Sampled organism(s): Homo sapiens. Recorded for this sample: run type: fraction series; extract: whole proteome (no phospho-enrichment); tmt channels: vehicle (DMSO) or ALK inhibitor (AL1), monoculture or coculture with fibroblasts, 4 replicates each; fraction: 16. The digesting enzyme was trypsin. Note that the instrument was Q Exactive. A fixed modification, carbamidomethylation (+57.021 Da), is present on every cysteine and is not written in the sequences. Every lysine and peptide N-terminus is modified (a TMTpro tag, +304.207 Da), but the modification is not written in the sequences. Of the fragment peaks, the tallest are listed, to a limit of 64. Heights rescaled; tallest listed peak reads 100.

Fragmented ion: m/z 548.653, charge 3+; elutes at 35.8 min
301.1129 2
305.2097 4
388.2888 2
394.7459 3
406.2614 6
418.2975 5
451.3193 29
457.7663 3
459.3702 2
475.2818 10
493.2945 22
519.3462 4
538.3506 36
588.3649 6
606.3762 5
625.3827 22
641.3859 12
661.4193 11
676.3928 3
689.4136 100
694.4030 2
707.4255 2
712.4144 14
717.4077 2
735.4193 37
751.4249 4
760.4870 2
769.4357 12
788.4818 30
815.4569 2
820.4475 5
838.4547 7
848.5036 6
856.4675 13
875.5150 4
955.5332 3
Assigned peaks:
* 406.2614 = b_1
* 451.3193 = y_1
* 475.2818 = b_2-H2O
* 493.2945 = b_2
* 538.3506 = y_2
* 625.3827 = y_3
* 661.4193 = a_4
* 689.4136 = b_4
* 694.4030 = y_4-H2O
* 712.4144 = y_4
* 751.4249 = y_5-H2O
* 760.4870 = a_5
* 769.4357 = y_5
* 788.4818 = b_5
* 838.4547 = y_6-H2O
* 856.4675 = y_6
* 875.5150 = b_6
* 955.5332 = y_7
Sequences that fit:
- TSPVVSGSSSK (prob. 99%)
Theoretical neutral mass: 1642.9387 Da
Explained intensity: 75%
Bonds covered: 9 of 10
Organism: Homo sapiens
Neutral mass: 1642.937 Da